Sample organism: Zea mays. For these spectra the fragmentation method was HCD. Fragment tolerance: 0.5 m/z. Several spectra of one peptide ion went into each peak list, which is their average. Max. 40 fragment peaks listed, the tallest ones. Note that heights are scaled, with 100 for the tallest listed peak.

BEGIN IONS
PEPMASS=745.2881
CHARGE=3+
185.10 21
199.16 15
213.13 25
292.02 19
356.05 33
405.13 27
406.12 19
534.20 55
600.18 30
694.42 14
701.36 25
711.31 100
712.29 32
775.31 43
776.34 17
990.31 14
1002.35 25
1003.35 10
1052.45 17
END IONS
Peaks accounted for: 711.31 y5, 1002.35 y7, 990.31 b9, 694.42 y5-NH3, 600.18 b5-H2O, 356.05 b3-H2O or y5^2, 712.29 y5+i, 1003.35 y7+i
Peptide: EEDDEADADGANYQLEM[+15.9949]M[+15.9949]R (toss-up)